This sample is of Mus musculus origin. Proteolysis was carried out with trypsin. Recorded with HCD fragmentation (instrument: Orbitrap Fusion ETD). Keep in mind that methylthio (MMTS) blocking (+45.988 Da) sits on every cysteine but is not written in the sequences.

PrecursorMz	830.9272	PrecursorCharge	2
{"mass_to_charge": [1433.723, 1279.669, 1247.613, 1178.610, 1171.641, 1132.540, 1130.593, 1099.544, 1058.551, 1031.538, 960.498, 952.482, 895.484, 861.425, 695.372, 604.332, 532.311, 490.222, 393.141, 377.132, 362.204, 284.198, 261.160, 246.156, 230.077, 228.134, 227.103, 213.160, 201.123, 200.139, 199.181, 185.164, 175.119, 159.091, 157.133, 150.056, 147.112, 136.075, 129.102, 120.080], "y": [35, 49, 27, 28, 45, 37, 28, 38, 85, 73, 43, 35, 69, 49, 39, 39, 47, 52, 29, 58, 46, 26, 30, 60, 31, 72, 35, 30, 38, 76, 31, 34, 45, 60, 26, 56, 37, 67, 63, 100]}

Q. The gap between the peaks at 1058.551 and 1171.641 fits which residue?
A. A gap of 113.090 fits leucine or isoleucine (L/I), residue mass 113.084.

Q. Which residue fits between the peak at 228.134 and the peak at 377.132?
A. The match is cysteine (C) with methylthio (MMTS) blocking: gap 148.998, residue mass 148.997.

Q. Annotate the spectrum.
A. 147.112 -> y1; 362.204 -> y3; 532.311 -> y5; 695.372 -> y6; 895.484 -> y8; 1058.551 -> y9; 1171.641 -> y10; 1433.723 -> y12; 228.134 -> b2; 377.132 -> b3; 490.222 -> b4; 129.102 -> y1-H2O; 200.139 -> a2; 136.075 -> imm Y

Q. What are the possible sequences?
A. NLCLLYSLYGISQK
Estimated probability: 99%